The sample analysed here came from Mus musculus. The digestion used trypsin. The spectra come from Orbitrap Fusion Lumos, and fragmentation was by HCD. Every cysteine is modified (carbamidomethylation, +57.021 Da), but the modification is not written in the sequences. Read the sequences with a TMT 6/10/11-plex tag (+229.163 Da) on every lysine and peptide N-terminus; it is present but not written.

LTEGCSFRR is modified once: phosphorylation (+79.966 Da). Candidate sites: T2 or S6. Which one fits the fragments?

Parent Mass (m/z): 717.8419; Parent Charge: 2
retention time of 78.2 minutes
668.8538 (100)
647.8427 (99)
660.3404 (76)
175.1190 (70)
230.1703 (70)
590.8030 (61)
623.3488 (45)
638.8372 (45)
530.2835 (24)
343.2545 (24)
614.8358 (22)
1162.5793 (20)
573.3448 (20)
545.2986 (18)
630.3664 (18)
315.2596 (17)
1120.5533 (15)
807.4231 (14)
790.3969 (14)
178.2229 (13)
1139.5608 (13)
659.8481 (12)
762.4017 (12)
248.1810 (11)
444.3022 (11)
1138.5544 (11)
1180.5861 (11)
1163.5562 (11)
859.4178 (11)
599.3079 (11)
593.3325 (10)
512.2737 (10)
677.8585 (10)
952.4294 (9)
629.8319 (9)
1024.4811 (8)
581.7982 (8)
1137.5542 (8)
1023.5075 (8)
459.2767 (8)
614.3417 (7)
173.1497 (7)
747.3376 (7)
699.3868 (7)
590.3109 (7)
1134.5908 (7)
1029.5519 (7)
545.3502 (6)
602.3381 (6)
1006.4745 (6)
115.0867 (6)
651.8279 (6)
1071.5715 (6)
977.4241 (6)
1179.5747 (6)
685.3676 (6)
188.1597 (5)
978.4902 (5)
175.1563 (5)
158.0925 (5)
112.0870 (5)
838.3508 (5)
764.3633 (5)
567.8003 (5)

Putting the modification on S6 matches b3+ at 573.3448, b4+ at 630.3664 and b5+ at 790.3969; putting it on T2 does not. The modification sits at S6, so the peptide is LTEGCS(ph)FRR.

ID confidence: 0.99
Peak annotations: 112.0870 = imm R-NH3, 158.0925 = y1-NH3+, 175.1190 = y1+, 230.1703 = tag ion, 315.2596 = a1+, 343.2545 = b1+, 444.3022 = b2+, 545.3502 = a3+, 573.3448 = b3+, 581.7982 = b8-H3PO4++, 630.3664 = b4+, 668.8538 = precursor-H3PO4++, 762.4017 = a5+, 764.3633 = y6-H3PO4+, 790.3969 = b5+, 859.4178 = b6-H3PO4+, 1162.5793 = b8-H3PO4+